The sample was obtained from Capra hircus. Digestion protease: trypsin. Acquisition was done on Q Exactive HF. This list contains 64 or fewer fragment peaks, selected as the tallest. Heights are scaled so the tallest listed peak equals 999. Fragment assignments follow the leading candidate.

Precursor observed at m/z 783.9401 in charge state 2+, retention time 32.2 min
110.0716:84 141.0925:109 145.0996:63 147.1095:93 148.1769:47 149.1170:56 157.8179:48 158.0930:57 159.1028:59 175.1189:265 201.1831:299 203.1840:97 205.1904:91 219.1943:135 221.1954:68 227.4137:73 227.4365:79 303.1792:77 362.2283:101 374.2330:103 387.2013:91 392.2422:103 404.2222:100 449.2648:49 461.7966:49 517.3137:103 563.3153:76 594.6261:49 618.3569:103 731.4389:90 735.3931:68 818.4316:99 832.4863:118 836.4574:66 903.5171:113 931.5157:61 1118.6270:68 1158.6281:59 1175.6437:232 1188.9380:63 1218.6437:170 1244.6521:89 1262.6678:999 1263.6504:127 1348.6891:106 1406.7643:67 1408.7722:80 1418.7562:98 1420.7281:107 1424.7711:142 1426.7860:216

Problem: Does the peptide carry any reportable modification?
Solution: Yes, as follows: an iTRAQ 8-plex tag on the N-terminus.

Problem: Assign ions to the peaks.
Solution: 392.2422: b1+; 404.2222: y4+; 449.2648: b2+; 517.3137: y5+; 563.3153: b3+; 618.3569: y6+; 731.4389: y7+; 735.3931: b5+; 818.4316: b6-H2O+; 832.4863: y8+; 836.4574: b6+; 903.5171: y9+; 931.5157: b7-H2O+; 1118.6270: y11+; 1158.6281: y12-NH3+; 1175.6437: y12+

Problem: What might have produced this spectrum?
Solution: [iTRAQ8plex]-SGNTATLTISGLQ
Match probability: 90%

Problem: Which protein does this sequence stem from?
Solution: Ig-like domain-containing protein (A0A452DPJ3), residues 88 to 100; the same sequence is also encoded elsewhere (other genes: 3).

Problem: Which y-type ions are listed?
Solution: y4, y5, y6, y7, y8, y9, y11 and y12.